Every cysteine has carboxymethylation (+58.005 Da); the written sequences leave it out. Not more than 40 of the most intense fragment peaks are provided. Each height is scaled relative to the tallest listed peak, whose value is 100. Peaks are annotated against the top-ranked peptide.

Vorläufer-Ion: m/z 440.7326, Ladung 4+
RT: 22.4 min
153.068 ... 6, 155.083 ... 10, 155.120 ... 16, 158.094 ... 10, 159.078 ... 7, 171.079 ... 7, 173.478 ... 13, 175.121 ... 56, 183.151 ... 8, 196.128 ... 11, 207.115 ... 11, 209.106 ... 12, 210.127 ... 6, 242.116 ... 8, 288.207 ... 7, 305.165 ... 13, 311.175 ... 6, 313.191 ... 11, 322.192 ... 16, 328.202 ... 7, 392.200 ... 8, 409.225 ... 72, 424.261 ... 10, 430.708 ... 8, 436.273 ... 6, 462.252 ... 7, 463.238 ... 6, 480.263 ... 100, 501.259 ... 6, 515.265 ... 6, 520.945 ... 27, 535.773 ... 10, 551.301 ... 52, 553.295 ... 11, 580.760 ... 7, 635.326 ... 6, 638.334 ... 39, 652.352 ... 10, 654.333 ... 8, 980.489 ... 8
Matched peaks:
| m/z | ion |
|---|---|
| 175.121 | y1 +R |
| 322.192 | y2 +F |
| 409.225 | y3 +S |
| 480.263 | y4 +A |
| 551.301 | y5 +A |
| 638.334 | y6 +S |
| 980.489 | y10 |
| 436.273 | b4 |
| 652.352 | b6 +SE |
| 158.094 | y1-NH3 |
| 305.165 | y2-NH3 |
| 392.200 | y3-NH3 |
| 462.252 | y4-H2O |
| 463.238 | y4-NH3 |
| 210.127 | b4-NH3++ |
| 635.326 | b6-NH3 |
| 553.295 | b11-NH3++ |
| 155.083 | int. PG |
| 159.078 | int. SA |
| 209.106 | int. AH |
| 242.116 | int. PGS |
Peptide call: KVAHSEKPGSTSAASFR, 99%
PTMs: none | Monoisotopic mass: 1758.9013 Da | Precursor error: -0.0 ppm | Bonds covered: 9 of 16 | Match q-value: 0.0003 | Observed mass: 1758.901 Da

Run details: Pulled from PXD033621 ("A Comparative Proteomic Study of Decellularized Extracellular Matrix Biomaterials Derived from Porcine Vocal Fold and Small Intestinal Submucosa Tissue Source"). Organism: Sus scrofa. Sample details: material: small intestinal submucosa; treatment: decellularized (commercial). Protease: trypsin. Recorded on Orbitrap Fusion.